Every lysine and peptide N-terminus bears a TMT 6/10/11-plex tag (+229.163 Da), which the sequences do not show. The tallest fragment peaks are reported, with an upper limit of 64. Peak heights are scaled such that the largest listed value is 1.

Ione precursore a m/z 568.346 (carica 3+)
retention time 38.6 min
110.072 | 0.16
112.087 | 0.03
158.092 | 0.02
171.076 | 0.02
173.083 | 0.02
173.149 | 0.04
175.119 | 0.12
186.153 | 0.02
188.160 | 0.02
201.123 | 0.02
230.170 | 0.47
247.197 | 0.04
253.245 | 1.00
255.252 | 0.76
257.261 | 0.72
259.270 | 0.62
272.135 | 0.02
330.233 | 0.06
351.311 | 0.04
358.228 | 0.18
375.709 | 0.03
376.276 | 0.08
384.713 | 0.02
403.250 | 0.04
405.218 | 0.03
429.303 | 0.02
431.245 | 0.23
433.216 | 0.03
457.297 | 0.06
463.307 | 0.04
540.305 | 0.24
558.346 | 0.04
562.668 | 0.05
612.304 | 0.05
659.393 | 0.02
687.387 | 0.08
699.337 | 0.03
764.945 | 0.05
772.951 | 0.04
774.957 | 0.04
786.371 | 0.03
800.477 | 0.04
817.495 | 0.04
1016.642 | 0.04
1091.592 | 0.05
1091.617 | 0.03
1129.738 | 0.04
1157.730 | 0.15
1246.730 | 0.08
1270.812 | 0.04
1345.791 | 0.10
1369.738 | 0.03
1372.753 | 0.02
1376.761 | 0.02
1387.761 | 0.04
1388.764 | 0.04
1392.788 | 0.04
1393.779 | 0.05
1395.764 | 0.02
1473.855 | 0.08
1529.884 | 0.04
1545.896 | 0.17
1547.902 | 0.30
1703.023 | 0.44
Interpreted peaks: 112.087 immonium R-NH3, 158.092 y(1)-NH3, 175.119 y(1), 230.170 tag ion, 272.135 y(2)-NH3, 330.233 a(1), 358.228 b(1), 429.303 a(2), 433.216 y(4), 457.297 b(2), 558.346 b(3), 562.668 p-NH3+++, 659.393 a(4), 687.387 b(4), 800.477 b(5), 1016.642 y(7), 1129.738 a(6), 1157.730 b(6), 1246.730 y(9), 1270.812 b(7), 1345.791 y(10), 1703.023 p
Candidate sequences:
1. QVTELKLSGNR 99%
Formula: C68[13C]8H133N19[15N]2O22; Explained intensity: 28%

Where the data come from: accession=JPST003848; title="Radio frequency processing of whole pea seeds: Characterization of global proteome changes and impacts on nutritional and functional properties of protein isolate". Origin (species): Lathyrus oleraceus subsp. oleraceus. Conditions of this sample: material: seed protein isolate. The protease here was trypsin. Data were collected on Q Exactive.